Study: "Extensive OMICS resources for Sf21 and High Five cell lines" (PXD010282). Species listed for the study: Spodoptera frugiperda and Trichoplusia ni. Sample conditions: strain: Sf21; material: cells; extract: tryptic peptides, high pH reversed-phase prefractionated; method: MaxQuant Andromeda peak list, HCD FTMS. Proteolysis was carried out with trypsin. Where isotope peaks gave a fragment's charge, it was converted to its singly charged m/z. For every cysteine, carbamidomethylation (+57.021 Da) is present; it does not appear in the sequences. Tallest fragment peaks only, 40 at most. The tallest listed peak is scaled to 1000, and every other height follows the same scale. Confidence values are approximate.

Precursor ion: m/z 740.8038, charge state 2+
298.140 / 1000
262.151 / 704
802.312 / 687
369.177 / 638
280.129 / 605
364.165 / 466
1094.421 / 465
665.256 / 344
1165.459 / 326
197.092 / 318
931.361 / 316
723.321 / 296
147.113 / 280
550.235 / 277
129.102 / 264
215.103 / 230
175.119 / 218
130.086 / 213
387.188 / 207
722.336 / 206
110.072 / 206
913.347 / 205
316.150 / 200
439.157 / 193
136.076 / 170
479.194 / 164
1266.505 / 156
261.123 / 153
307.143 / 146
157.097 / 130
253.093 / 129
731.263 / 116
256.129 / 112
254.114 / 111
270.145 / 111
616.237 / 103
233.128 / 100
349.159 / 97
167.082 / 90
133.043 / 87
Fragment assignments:
  147.113 y1+ +K
  307.143 y2+ +C
  364.165 y3+ +G
  479.194 y4+ +D
  665.256 y6+ +DA
  802.312 y7+ +H
  1094.421 y9+ +YE
  1165.459 y10+ +A
  1266.505 y11+ +T
  215.103 b2+ +(+42.01)-AT
  316.150 b3+ +T
  387.188 b4+ +A
  129.102 y1-H2O+
  130.086 y1-NH3+
  913.347 y8-H2O+
  197.092 b2-H2O+
  298.140 b3-H2O+
  369.177 b4-H2O+
  253.093 int(HD)
  439.157 int(HDAD)
  110.072 H immonium
  133.043 C(cam) immonium
  136.076 Y immonium
Likeliest peptide: (+42.01)-ATTAYEHDADGCK (confidence 99%)
Modified residues: acetylation on the N-terminus
Molecular formula: C60H89N17O25S
Theoretical neutral mass: 1479.5936 Da
Mass error: -0.4 ppm
Share of listed intensity explained: 65%
Cleavages seen: 9 of 12